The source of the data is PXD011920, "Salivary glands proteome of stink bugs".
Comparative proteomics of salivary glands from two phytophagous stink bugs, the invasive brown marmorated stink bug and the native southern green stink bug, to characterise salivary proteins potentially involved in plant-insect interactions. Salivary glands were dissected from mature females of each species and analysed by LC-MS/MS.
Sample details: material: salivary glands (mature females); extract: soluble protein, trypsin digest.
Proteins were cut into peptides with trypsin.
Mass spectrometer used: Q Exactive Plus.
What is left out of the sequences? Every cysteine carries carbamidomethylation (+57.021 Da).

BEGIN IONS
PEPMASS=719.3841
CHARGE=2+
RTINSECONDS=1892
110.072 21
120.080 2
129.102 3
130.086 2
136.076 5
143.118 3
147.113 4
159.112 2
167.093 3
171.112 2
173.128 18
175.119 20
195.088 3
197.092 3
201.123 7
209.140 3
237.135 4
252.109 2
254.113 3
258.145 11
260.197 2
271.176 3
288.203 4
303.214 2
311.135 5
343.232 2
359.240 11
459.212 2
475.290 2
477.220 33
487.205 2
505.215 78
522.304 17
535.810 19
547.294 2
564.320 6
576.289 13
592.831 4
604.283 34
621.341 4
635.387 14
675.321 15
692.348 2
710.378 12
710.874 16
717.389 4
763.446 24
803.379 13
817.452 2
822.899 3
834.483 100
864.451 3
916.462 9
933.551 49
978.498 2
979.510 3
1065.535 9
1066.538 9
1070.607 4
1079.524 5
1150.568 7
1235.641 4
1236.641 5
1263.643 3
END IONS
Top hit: VN(-nh3)GGGHVAQIYAIR - 75%; alternatively none of these - 25%
Neutral mass: 1436.754 Da
Fragment matches:
Imm-H: 110.07
Imm-Y: 136.08
VA-CO internal: 143.12
GH-CO internal: 167.09
VA internal: 171.11
y1: 175.12
GH internal: 195.09
b2: 197.09
HV-CO internal: 209.14
HV internal: 237.14
GGH internal: 252.11
b3: 254.11
y2-NH3: 271.18
y2: 288.20
b4: 311.14
y3: 359.24
a6: 477.22
b6-H2O: 487.21
b6: 505.22
y4: 522.30
y9(2+): 535.81
y10(2+): 564.32
a7: 576.29
y11(2+): 592.83
b7: 604.28
y12(2+): 621.34
y5: 635.39
b8: 675.32
prec-H2O(2+): 710.38
prec-NH3(2+): 710.87
y6: 763.45
b9: 803.38
y7-NH3: 817.45
y7: 834.48
b10: 916.46
y8: 933.55
y9: 1070.61
b11: 1079.52
b12: 1150.57
b13: 1263.64